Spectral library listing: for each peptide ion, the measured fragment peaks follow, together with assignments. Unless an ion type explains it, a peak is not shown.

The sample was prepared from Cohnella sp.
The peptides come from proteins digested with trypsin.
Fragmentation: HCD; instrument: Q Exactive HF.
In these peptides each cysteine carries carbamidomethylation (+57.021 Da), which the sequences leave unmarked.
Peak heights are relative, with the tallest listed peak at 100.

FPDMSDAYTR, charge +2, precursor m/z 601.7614
120.081  32.1 [immonium F]
136.076  100.0 [immonium Y]
175.120  35.8 [y1]
217.134  5.8 [a2]
245.129  5.5 [b2]
360.155  4.6 [b3]
510.268  6.7 [y4]
528.227  28.9 [y9++]
712.323  12.1 [y6]
843.368  11.3 [y7]
958.392  25.1 [y8]
1055.441  5.3 [y9]
Certainty: 99%

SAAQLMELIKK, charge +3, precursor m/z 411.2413
101.071  6.6 [immonium Q]
104.053  19.4 [immonium M]
115.087  4.6 [internal AA-CO]
129.102  27.4 [y1-H2O]
130.086  5.6 [y1-NH3]
131.082  100.0 [a2]
143.082  6.3 [internal AA]
147.113  16.1 [y1]
159.077  47.6 [b2]
200.103  41.0 [internal AQ]
230.113  3.4 [b3]
242.188  4.4 [internal IK]
243.134  3.6 [internal EL]
257.199  3.8 [y2-H2O]
271.141  7.3 [internal AAQ]
275.208  17.5 [y2]
306.709  3.6 [y5-H2O++]
313.187  7.7 [internal AQL]
358.174  6.5 [b4]
374.176  7.5 [internal LME]
388.292  8.6 [y3]
437.775  10.6 [y7++]
471.255  3.3 [b5]
487.260  7.1 [internal LMEL]
492.799  8.7 [y8-H2O++]
493.293  23.4 [y8-NH3++]
501.379  8.5 [y4]
501.810  5.5 [y8++]
537.331  17.5 [y9++]
572.842  5.9 [y10++]
630.418  19.4 [y5]
761.458  22.5 [y6]
874.544  27.2 [y7]
Certainty: 99%

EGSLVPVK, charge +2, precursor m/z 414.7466
102.056  38.7 [a1]
129.103  29.3 [y1-H2O]
130.087  19.6 [y1-NH3]
147.113  44.2 [y1]
169.061  10.0 [b2-H2O]
246.182  8.0 [y2]
343.235  100.0 [y3]
369.178  21.2 [b4-H2O]
442.303  29.5 [y4]
642.418  7.9 [y6]
Certainty: 99%

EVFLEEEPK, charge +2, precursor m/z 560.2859
102.055  19.1 [a1]
120.081  100.0 [immonium F]
129.103  53.3 [y1-H2O]
130.086  20.9 [y1-NH3]
147.113  37.1 [y1]
201.124  86.4 [a2]
211.108  11.2 [b2-H2O]
229.119  32.6 [b2]
244.167  58.9 [y2]
358.177  13.9 [b3-H2O]
502.253  25.4 [y4]
551.278  22.0 [precursor-H2O++]
551.782  22.7 [precursor-H2O++ isotope]
631.290  58.8 [y5]
744.377  43.2 [y6]
891.447  51.3 [y7]
Certainty: 99%

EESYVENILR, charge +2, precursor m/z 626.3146
102.056  17.5 [a1]
136.076  100.0 [immonium Y]
175.120  31.4 [y1]
231.098  28.6 [a2]
241.082  22.6 [b2-H2O]
259.094  16.8 [b2]
288.203  12.3 [y2]
328.114  16.2 [b3-H2O]
491.177  11.1 [b4-H2O]
515.332  36.7 [y4]
644.373  84.9 [y5]
743.442  70.8 [y6]
906.502  22.8 [y7]
Certainty: 99%